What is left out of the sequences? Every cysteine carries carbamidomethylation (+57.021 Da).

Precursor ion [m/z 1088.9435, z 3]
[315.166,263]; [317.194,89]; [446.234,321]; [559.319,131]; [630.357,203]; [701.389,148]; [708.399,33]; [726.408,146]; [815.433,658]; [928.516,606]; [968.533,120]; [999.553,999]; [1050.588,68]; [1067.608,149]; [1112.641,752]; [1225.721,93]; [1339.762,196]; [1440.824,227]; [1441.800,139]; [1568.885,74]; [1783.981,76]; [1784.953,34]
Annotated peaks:
y3 +AAR: 317.194
y4 +E: 446.234
y5 +I: 559.319
y6 +A: 630.357
y7 +A: 701.389
y8 +N: 815.433
y9 +L: 928.516
y10 +A: 999.553
y11 +L: 1112.641
y12 +L: 1225.721
y13 +N: 1339.762
y14 +T: 1440.824
y17 +SQQ: 1783.981
b3 +TVN: 315.166
b7: 726.408
b9 +LE: 968.533
b10 +V: 1067.608
b15: 1568.885
b7-H2O: 708.399
b10-NH3: 1050.588
Top candidate: TVNIGQILEVITSISQQTNLLALNAAIEAAR
Match probability: 99%
Modifications: none; Monoisotopic mass: 3263.8089 Da; Matched intensity: 97%; Cleavages seen: 18 of 30; Protein: Methyl-accepting chemotaxis protein McpG (mcpG, Q88N45); Location: 451-481; Species: Pseudomonas putida

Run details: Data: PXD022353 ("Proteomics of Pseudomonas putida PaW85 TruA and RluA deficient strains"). The sample was taken from Pseudomonas putida KT2440. Experimental condition: strain: PaW85 (KT2440 isogenic); material: whole cells; genotype: rluA deletion; medium: M9 glucose + casamino acids; time: mid-log phase. The enzyme used for digestion was trypsin. These spectra were measured on LTQ Orbitrap XL.